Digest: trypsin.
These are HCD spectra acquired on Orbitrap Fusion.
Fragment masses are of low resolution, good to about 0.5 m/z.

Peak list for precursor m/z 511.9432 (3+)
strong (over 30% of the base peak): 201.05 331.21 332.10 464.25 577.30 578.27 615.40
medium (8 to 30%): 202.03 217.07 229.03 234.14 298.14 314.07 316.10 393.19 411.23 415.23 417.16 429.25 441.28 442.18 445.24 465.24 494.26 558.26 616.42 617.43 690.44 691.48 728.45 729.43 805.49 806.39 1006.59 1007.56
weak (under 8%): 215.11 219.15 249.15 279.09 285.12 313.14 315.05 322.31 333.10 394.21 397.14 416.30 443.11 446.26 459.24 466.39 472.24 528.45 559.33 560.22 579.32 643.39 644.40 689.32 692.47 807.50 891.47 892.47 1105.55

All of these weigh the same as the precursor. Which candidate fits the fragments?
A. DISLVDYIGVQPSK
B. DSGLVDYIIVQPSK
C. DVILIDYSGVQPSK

Choice A, DISLVDYIGVQPSK.

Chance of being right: 99%
Explained peaks: a2 (201.05) | y2-NH3 (217.07) | b2 (229.03) | y2 (234.14) | b3-H2O (298.14) | b3 (316.10) | y3 (331.21) | b4-H2O (411.23) | b4 (429.25) | y4-H2O (441.28) | y4-NH3 (442.18) | y4-NH3 isotope (443.11) | y4 (459.24) | b5 (528.45) | y5 (558.26) | y6 (615.40) | y6 isotope (616.42) | b6 (643.39) | y12-H2O²⁺ (644.40) | y7 (728.45) | y7 isotope (729.43) | b7 (806.39) | b7 isotope (807.50) | y8 (891.47) | y9 (1006.59) | y10 (1105.55)